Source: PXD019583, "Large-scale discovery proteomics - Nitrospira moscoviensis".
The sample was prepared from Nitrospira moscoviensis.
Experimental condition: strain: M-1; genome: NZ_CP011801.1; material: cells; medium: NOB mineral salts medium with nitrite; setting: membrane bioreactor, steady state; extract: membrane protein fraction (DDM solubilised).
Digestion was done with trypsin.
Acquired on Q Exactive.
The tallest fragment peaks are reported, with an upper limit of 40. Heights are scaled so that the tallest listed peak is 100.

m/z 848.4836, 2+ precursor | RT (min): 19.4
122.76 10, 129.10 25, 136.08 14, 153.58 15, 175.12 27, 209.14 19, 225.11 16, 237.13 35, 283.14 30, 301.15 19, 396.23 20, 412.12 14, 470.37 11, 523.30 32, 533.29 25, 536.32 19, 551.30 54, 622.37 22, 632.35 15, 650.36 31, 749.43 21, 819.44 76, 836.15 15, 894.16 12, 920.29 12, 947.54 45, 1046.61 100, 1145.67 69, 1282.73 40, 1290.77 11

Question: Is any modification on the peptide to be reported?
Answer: No reportable modification.

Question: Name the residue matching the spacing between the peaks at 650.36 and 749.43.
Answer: Measured gap 99.07 versus residue mass 99.07: a match to valine (V).

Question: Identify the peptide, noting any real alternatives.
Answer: AGATIHVVKPGETLFR (confidence 99%)

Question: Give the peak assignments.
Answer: y1 at 175.12, y4 at 536.32, y7 at 819.44, y8 at 947.54, y9 at 1046.61, y10 at 1145.67, y11 at 1282.73, b4 at 301.15, b6 at 551.30, b7 at 650.36, b8 at 749.43, b4-H2O at 283.14, b5-H2O at 396.23, b6-H2O at 533.29, b7-H2O at 632.35, a6 at 523.30, a7 at 622.37, HV-CO internal at 209.14, HV internal at 237.13